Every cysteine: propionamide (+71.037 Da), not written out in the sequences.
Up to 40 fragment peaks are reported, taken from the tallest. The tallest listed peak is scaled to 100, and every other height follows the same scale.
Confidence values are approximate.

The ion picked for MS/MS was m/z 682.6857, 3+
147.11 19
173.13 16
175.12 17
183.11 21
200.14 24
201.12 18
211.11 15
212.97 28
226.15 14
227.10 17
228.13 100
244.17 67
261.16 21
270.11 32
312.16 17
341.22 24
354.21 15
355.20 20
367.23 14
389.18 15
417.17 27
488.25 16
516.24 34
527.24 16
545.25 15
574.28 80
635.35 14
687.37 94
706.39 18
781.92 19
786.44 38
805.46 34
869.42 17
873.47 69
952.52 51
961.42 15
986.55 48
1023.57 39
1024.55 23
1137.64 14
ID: ESLSQPGDFVLSVLSDQPK
How sure: 99%
Mods: none
Calculated mass: 2045.0317 Da
Error: +1.7 ppm
Matched intensity: 54%
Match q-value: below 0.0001
From protein: Tyrosine-protein phosphatase non-receptor type (PTPN6, A0A3Q1M739)
Position in protein: 144-162
Order not fixed by the main ion series: E1-Q5, P6-F9, S15-Q17
Ions assigned:
* 147.11 = y1
* 173.13 = internal SL-28
* 183.11 = internal SL-18
* 201.12 = internal SL
* 226.15 = y2-18
* 244.17 = y2
* 270.11 = internal PGD
* 312.16 = b3-18
* 354.21 = y3-18
* 355.20 = y3-17
* 516.24 = internal PGDFV
* 527.24 = b5-18
* 545.25 = b5
* 574.28 = y5
* 687.37 = y6
* 786.44 = y7
* 873.47 = y8
* 961.42 = b9
* 986.55 = y9
Probable co-eluting peptide: LNLAFVANLFNK/2 at m/z 682.39, with b2 228.13, y2 261.16, b3 341.22, y5 635.35, y6 706.39, y7 805.46, y8 952.52, y9 1023.57

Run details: The sample derives from Bos taurus. Sample details: strain: German Holstein; material: kidney cortex and medulla; medium: total mixed ration, 15% crude protein. The proteins had been digested by trypsin. The instrument used was Q Exactive HF.